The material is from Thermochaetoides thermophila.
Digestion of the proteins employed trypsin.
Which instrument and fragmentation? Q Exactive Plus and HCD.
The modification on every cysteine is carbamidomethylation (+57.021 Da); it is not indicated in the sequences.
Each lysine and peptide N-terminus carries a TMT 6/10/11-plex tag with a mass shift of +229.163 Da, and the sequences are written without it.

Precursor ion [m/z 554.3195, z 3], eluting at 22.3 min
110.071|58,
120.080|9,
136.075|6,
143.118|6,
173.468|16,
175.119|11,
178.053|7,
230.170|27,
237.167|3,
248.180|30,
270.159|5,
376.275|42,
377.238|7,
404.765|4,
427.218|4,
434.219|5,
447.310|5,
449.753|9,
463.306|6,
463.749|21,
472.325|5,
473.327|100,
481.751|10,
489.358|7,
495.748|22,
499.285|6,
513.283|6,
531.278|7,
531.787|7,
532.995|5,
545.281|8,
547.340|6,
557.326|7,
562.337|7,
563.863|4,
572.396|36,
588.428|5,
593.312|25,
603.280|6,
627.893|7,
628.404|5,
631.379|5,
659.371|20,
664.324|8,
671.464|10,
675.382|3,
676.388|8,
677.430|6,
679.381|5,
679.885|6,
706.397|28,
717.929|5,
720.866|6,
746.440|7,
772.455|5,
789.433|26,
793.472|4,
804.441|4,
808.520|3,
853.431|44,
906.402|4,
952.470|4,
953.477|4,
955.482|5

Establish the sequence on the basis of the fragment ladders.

The precursor at m/z 554.3195, charge 3+, has a neutral mass of 1659.937 Da.

y series read C-terminus first; origin at water plus a proton (19.018):
y1 376.275: +357.257 = K(+229.16)
y2 473.327: +97.052 = P
y3 572.396: +99.069 = V
y4 671.464: +99.068 = V
y5 808.520: +137.056 = H
Subtract the last y ion from the whole peptide (MH+): 852.42 = a gap (residues unknown)

Take a proton (1.007) as the start and read the b series from the N-terminus:
b? 593.312: +592.305 = a gap (residues unknown)
b? 706.397: +113.085 = L/I
b? 853.431: +147.034 = M(+15.99)

Reading, N- to C-terminus: <gap 592.305>LM(ox)HVVPK (unresolved stretches are given as masses). Any L could be I.

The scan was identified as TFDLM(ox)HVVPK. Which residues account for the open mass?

- (tmt)-TFD: calculated 592.306, observed 592.305
The peptide's calculated mass is 1659.942 Da.

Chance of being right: 0.98
Fragment annotation:
y2: 473.327
imm(H): 110.071
b5: 853.431
y1: 376.275
y3: 572.396
b4: 706.397
tag ion: 230.170
b5-CH4SO: 789.433
b3: 593.312
b6²⁺: 495.748
y4: 671.464
imm(F): 120.080
b7²⁺: 545.281
y5²⁺: 404.765
y2²⁺: 237.167
y5: 808.520